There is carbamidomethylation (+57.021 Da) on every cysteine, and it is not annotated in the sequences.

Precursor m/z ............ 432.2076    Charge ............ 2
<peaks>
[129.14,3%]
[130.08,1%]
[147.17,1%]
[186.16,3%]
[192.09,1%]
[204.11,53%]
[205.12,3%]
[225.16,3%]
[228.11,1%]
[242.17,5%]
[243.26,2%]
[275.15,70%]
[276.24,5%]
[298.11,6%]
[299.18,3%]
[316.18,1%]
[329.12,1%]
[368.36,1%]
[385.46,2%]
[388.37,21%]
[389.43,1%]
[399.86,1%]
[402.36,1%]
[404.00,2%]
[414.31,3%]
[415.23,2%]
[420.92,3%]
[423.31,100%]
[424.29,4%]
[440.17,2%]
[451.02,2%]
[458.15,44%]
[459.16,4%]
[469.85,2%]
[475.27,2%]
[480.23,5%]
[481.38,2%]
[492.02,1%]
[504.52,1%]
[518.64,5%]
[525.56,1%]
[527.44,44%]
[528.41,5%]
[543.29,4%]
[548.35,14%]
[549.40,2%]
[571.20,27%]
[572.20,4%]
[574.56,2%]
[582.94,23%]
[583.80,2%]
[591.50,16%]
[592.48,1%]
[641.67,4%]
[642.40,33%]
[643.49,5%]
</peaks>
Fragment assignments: 204.11 -> y2 +GK, 275.15 -> y3 +A, 388.37 -> y4 +L, 548.35 -> y5 +C, 129.14 -> y1-H2O, 186.16 -> y2-H2O, 298.11 -> b2-H2O, 458.15 -> b3-H2O, 571.20 -> b4-H2O, 642.40 -> b5-H2O, 423.31 -> parent-H2O++, 389.43 -> y4 iso1, 459.16 -> b3-H2O iso1, 549.40 -> y5 iso1, 572.20 -> b4-H2O iso1, 643.49 -> b5-H2O iso1
Suggested sequence: EWCLAGK
Reliability: almost certain
PTMs: only the fixed ones; Formula: C38H58N10O11S; Theoretical neutral mass: 862.4007 Da; Precursor error: -0.1 ppm; Matched intensity: 69%; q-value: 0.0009; Protein match: pyruvate dehydrogenase (acetyl-transferring) (Tb10.389.0890, Q388X3); Position in protein: 262-268; Species: Trypanosoma brucei; Precursor neutral mass: 862.401 Da; Order not shown by the fragments: E1-W2, G6-K7

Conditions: Sample species: Trypanosoma brucei brucei TREU927. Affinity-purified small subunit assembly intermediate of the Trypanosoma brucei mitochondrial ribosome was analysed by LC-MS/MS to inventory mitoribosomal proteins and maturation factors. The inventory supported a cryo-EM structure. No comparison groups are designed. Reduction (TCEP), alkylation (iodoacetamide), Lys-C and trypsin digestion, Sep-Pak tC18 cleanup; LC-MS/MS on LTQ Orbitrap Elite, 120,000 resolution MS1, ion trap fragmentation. Experimental condition: strain: TREU927; material: affinity-purified mitoribosomal small subunit assembly intermediate. Cleaved with trypsin. Which instrument? LTQ Orbitrap Elite. Low-resolution MS/MS; allow 0.5 m/z on fragment masses.